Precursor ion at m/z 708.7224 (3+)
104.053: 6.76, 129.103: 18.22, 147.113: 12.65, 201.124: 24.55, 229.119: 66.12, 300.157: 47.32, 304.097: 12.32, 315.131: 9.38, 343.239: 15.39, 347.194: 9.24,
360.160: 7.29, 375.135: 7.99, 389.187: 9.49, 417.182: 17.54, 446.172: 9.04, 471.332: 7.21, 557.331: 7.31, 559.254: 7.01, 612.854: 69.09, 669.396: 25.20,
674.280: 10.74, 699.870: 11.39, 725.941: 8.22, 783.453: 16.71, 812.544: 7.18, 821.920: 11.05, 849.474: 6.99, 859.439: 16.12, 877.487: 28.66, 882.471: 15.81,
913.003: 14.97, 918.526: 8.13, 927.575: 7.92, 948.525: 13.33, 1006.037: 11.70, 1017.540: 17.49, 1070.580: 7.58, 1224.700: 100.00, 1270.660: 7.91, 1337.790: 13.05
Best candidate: IDAAGMDILPAEDAAAKKPVK (confidence 0.99)
Modifications: none
Mass error: +7.4 ppm
Observed mass: 2123.145 Da
Order not shown by the fragments: G5-M6, P10-E12, A14-K17, P19-V20
Assignments:
- 1224.700: y12
- 612.854: y12^2
- 229.119: b2
- 300.157: b3
- 877.487: y17^2
- 669.396: y13^2
- 201.124: a2
- 129.103: y1-H2O
- 417.182: internal GMDI
- 783.453: y15^2
- 343.239: y3
- 913.003: y18^2
- 948.525: y19^2
- 1337.790: y13
- 147.113: y1
- 304.097: internal GMD
- 1006.037: y20^2
- 674.280: b7
- 315.131: internal DAAG
- 725.941: y14^2
- 375.135: internal AGMD
- 927.575: y9
- 360.160: internal MDI
- 471.332: y4
- 812.544: y8
- 559.254: b6
- 104.053: imm M

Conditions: Species in the dataset: Nitratidesulfovibrio vulgaris str. Hildenborough and Methanococcus maripaludis S2. Sample conditions: material: whole cells; medium: CCMA medium, anaerobic, 37 °C; time: stationary phase. Cleaved with trypsin. The peptide ions were fragmented by HCD; the mass spectrometer was Orbitrap Exploris 480.